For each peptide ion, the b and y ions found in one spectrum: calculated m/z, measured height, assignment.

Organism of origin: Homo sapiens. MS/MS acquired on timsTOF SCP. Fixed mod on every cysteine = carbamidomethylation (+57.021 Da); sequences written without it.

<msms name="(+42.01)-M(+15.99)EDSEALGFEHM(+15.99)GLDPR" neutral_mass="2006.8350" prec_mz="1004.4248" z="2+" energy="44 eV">
<peak_mz>272.172 319.096 387.199 434.123 521.155 557.304 650.197 704.340 721.234 1117.510</peak_mz>
<RelativeIntensity>1000 645 542 804 374 598 393 776 729 636</RelativeIntensity>
<ion>"y2" "b2" "y3" "b3" "b4" "y5" "b5" "y6" "b6" "y9"</ion>
</msms>

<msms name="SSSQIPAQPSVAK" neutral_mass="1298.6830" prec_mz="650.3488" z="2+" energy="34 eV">
<peak_mz>317.218 390.162 404.250 501.303 503.246 600.299 629.362 671.336 700.399 797.452 799.394 910.536 1038.594 1125.626</peak_mz>
<RelativeIntensity>59 554 89 287 110 42 85 142 137 1000 113 111 63 84</RelativeIntensity>
<ion>"y3" "b4" "y4" "y5" "b5" "b6" "y6" "b7" "y7" "y8" "b8" "y9" "y10" "y11"</ion>
</msms>

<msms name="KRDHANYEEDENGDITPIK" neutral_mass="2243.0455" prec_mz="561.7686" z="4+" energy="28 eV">
<peak_mz>260.197 357.250 400.230 458.297 507.741 571.381 694.297</peak_mz>
<RelativeIntensity>903 631 886 781 667 860 1000</RelativeIntensity>
<ion>"y2" "y3" "b3" "y4" "b8++" "y5" "b11++"</ion>
</msms>

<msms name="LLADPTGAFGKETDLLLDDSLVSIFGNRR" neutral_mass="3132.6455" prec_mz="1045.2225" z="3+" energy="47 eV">
<peak_mz>413.239 510.292 574.830 611.340 632.344 649.353 668.361 689.857 739.398 859.483 886.467 967.521 1032.042 1198.134 1361.214</peak_mz>
<RelativeIntensity>760 593 914 527 914 573 387 687 600 673 547 673 733 447 1000</RelativeIntensity>
<ion>"b4" "b5" "y10++" "b6" "y11++" "y5" "b7" "y12++" "b8" "y15++" "b9" "y17++" "y18++" "y21++" "y25++"</ion>
</msms>

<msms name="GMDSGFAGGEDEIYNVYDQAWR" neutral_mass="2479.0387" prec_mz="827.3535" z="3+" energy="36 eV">
<peak_mz>448.150 560.294 595.218 675.321 838.384 937.453 1214.559 1266.494</peak_mz>
<RelativeIntensity>739 567 1000 369 243 288 441 694</RelativeIntensity>
<ion>"b5" "y4" "b6" "y5" "y6" "y7" "y9" "b13"</ion>
</msms>